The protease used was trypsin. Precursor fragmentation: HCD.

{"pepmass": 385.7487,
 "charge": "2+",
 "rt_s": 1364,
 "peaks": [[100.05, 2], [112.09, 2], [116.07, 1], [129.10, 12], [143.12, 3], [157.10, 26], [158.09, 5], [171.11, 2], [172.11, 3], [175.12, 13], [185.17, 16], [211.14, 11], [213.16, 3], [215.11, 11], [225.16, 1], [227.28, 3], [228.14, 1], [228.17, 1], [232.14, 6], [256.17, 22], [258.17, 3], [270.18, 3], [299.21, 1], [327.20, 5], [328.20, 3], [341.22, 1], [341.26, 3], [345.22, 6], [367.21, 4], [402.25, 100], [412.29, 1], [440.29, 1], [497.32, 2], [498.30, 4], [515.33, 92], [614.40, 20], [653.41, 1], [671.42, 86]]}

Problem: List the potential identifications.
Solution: VGVIGIGR
Conf.: confident, 99%
Next best: n/a

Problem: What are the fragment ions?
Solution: {"112.09": "imm(R-17)", "129.10": "a2", "143.12": "internal IG-28", "157.10": "b2", "158.09": "y1-17", "171.11": "internal IG", "175.12": "y1", "185.17": "internal VI-28", "213.16": "internal VI", "215.11": "y2-17", "228.14": "internal GIG", "228.17": "a3", "232.14": "y2", "256.17": "b3", "258.17": "y5^2", "270.18": "internal GVI", "327.20": "internal GVIG", "328.20": "y3-17", "341.22": "internal IGIG", "345.22": "y3", "402.25": "y4", "498.30": "y5-17", "515.33": "y5", "614.40": "y6", "671.42": "y7"}

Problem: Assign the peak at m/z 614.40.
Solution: m/z 614.40: y6, the last 6 residues (VIGIGR), charge 1+.

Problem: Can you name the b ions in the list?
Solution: b2 and b3.

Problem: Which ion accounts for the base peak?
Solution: The ion observed at m/z 402.25 is y4. It represents the last 4 residues (GIGR), charge 1+.

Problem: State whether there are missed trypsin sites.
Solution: There are none.